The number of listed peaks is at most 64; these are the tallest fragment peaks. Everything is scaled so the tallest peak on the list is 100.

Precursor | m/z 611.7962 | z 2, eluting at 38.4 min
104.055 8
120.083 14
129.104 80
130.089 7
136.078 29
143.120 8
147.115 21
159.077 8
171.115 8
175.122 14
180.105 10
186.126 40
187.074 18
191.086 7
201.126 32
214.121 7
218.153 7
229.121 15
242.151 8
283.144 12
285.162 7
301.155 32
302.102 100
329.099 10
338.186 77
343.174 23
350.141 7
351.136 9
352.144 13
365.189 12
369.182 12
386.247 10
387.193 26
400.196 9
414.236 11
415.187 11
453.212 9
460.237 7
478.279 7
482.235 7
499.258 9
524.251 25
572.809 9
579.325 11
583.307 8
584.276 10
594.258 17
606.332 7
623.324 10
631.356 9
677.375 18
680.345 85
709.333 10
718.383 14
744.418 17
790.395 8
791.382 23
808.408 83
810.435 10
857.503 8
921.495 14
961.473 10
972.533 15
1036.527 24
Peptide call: ADDIQGVADYR
Match confidence: firm
Modified residues: none
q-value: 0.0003
Measured neutral mass: 1221.578 Da
Fragment matches: 136.078 = imm. Y; 143.120 = int VA-CO; 159.077 = a(2); 171.115 = int VA; 175.122 = y(1); 187.074 = b(2); 201.126 = int DI-CO; 229.121 = int DI; 242.151 = int IQ; 302.102 = b(3); 338.186 = y(2); 350.141 = int ADY; 387.193 = a(4); 415.187 = b(4); 453.212 = y(3); 524.251 = y(4); 623.324 = y(5); 680.345 = y(6); 790.395 = y(7)-H2O; 791.382 = y(7)-NH3; 808.408 = y(7); 921.495 = y(8); 1036.527 = y(9)

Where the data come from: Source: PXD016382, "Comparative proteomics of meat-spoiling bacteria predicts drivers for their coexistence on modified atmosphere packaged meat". Protease used: trypsin. Mass spectrometer: Q Exactive HF-X. Fragmentation method: HCD.